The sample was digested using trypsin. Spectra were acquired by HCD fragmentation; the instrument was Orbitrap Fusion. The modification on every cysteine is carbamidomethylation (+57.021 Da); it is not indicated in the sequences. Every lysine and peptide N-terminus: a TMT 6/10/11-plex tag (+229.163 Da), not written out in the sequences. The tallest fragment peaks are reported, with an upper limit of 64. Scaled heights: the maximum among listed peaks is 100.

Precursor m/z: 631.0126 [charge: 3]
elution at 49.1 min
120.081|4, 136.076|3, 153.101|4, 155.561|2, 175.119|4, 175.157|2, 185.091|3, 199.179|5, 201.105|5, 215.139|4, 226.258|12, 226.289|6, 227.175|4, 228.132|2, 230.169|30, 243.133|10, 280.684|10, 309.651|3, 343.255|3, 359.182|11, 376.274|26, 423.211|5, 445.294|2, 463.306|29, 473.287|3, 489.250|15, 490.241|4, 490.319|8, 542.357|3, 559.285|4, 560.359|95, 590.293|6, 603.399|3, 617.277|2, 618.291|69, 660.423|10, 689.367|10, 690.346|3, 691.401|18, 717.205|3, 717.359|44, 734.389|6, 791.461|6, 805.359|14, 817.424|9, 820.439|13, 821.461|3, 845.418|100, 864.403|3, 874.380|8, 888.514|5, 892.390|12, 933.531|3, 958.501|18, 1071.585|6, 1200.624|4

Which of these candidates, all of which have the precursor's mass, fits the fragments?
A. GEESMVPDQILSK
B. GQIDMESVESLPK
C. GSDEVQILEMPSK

Candidate C.

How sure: 0.99
Peak identities: 185.091 int PS, 199.179 int IL-CO, 215.139 int LE-CO, 227.175 int IL, 228.132 int VQ, 230.169 whole tag, 243.133 int LE, 280.684 y3++, 376.274 y1, 445.294 y2-H2O, 463.306 y2, 489.250 b3, 560.359 y3, 590.293 a4, 618.291 b4, 689.367 a5, 691.401 y4, 717.359 b5, 817.424 a6, 820.439 y5, 845.418 b6, 933.531 y6, 958.501 b7, 1071.585 b8, 1200.624 b9